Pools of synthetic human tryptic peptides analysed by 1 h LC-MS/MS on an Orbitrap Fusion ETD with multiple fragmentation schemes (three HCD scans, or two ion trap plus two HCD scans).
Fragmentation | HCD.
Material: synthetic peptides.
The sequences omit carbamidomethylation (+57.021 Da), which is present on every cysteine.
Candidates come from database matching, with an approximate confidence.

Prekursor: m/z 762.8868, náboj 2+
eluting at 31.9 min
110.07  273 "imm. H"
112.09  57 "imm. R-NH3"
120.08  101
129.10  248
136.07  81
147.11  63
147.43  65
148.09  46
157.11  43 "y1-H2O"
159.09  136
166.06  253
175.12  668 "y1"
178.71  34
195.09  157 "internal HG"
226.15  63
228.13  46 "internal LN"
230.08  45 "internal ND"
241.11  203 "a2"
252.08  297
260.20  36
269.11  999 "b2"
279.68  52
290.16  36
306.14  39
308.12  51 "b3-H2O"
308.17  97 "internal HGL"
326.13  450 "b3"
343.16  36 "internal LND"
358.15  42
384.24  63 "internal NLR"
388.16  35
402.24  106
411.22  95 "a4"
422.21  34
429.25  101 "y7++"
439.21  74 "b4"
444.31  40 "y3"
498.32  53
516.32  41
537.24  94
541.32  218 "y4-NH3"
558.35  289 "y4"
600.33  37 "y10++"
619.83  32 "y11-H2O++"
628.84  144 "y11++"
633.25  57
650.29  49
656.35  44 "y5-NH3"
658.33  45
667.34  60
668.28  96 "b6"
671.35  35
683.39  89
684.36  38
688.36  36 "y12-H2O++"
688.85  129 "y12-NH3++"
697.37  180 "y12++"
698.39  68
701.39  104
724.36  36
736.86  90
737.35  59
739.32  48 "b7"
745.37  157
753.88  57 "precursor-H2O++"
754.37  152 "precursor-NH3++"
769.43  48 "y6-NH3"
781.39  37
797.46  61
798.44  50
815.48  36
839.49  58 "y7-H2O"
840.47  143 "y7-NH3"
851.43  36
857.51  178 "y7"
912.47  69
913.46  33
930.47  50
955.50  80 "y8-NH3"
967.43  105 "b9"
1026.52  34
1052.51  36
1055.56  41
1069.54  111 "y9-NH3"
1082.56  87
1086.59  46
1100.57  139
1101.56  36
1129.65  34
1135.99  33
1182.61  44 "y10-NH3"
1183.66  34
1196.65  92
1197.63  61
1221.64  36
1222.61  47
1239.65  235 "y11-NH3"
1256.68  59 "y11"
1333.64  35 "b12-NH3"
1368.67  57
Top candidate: MHGLNDALDNLRR - 99%
Modified residues: none
Molecular formula: C62H105N23O20S
Monoisotopic mass: 1523.7627 Da
Precursor mass error: -2.4 ppm
Bonds covered: 9 of 12